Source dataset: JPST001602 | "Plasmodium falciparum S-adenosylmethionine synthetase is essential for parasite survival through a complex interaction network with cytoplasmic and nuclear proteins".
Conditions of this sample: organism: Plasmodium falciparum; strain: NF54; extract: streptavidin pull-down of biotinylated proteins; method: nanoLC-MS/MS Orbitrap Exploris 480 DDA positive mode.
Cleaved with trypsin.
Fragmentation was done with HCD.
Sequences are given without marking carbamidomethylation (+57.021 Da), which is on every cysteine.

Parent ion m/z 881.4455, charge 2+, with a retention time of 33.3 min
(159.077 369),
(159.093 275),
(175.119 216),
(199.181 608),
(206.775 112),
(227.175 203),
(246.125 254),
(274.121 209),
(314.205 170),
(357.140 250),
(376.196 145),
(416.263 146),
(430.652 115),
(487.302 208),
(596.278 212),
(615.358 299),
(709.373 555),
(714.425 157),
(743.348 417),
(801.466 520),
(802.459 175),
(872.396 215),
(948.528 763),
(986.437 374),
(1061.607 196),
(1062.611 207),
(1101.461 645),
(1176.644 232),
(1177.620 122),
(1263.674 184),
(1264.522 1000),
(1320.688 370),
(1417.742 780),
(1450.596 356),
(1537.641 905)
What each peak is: b2+ 159.077, y1+ 175.119, internal DPGS 357.140, y3+ 416.263, y4+ 487.302, y5+ 615.358, y13++ 709.373, y6+ 714.425, y7+ 801.466, y8+ 948.528, y9+ 1061.607, y9+ iso1 1062.611, y10+ 1176.644, y11+ 1263.674, y12+ 1320.688, y13+ 1417.742
Sequences that fit:
1. SAADPGSDLFSVQALQR [firm, 99%]
Molecular formula: C75H120N22O27 | Explained intensity: 46% | Backbone bonds with an ion: 13 of 16 | Observed mass: 1760.876 Da | Cleavage: one end was not made by the enzyme | Residues the ladder does not order: S1-A2, A3-D4, L15-Q16